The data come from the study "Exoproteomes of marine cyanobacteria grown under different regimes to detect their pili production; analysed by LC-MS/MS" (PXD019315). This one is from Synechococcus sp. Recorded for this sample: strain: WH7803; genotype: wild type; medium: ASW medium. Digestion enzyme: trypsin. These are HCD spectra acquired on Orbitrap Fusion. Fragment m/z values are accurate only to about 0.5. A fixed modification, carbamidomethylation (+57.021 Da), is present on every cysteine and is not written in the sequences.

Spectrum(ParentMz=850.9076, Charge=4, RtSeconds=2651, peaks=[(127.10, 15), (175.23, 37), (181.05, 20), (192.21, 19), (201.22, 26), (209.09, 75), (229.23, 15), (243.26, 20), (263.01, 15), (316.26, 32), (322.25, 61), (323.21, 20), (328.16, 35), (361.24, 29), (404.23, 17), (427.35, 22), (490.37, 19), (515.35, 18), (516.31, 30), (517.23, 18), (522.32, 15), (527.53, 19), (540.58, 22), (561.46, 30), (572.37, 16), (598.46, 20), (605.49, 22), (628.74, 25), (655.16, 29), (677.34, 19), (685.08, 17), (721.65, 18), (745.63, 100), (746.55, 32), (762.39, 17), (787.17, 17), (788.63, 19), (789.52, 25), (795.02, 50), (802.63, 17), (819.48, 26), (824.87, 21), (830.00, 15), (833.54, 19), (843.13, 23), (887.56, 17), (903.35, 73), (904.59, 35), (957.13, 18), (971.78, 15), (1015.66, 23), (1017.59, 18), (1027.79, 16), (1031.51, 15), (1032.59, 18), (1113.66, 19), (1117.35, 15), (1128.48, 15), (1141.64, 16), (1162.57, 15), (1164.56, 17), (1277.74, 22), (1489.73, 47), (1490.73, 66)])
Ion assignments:
* 175.23 = y1
* 181.05 = a2 or y2++
* 209.09 = b2
* 243.26 = b4++
* 322.25 = b3
* 361.24 = y2
* 490.37 = y3
* 516.31 = y8++
* 561.46 = y4
* 628.74 = b11++
* 685.08 = b12++
* 745.63 = y12++
* 788.63 = y6
* 795.02 = y13++
* 903.35 = y7 or y15++
* 1031.51 = y8
* 1113.66 = a10
* 1141.64 = b10
* 1162.57 = y9
* 1277.74 = y10
* 1489.73 = y12
What it could be:
1) AHIYKDDLGQNIEVTDVPDDMKDQVAEWR - firm
Modified residues: none | Molecular formula: C147H226N40O51S | Calculated mass: 3399.6041 Da | Mass error: -0.8 ppm | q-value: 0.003 | Neutral mass: 3399.601 Da | Order not fixed by the main ion series: A1-H2, K5-Q10, E13-D16, P18-D19, K22-D23, Q24-V25